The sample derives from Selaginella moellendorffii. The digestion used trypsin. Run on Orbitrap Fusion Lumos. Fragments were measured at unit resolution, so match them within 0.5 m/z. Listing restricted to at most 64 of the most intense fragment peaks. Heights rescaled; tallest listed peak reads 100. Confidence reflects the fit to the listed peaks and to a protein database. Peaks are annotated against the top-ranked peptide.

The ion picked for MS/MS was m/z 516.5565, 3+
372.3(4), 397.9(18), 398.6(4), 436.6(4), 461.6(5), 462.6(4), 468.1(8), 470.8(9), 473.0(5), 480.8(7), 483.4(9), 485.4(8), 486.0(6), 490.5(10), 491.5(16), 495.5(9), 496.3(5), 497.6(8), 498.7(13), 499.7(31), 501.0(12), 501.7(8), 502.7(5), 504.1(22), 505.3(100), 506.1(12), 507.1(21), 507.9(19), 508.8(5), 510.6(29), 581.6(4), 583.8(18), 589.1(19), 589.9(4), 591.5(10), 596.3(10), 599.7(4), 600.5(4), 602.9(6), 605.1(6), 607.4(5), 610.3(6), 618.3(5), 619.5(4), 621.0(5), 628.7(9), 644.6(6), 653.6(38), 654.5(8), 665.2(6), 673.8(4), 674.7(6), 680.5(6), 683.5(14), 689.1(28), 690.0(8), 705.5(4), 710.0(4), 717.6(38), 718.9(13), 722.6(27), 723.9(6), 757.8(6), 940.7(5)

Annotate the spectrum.
y13^2 717.6 | y11^2 653.6 | parent-18^3 510.6 | y12^2 689.1 | y9^2 or a5 507.1 | y10^2 589.1 | y5 591.5 | b4 372.3

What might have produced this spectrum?
1) NGAEYHGNNPEMSK (prob. 95%)

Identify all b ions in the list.
b4.

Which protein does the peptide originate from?
glutamate synthase (ferredoxin) (SELMODRAFT_155359, D8SHF8), residues 778 to 791 (other genes whose proteins hold it: 1).

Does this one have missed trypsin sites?
Zero.

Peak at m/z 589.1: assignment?
m/z 589.1 is y10^2: the last 10 residues (YHGNNPEMSK), charge 2+.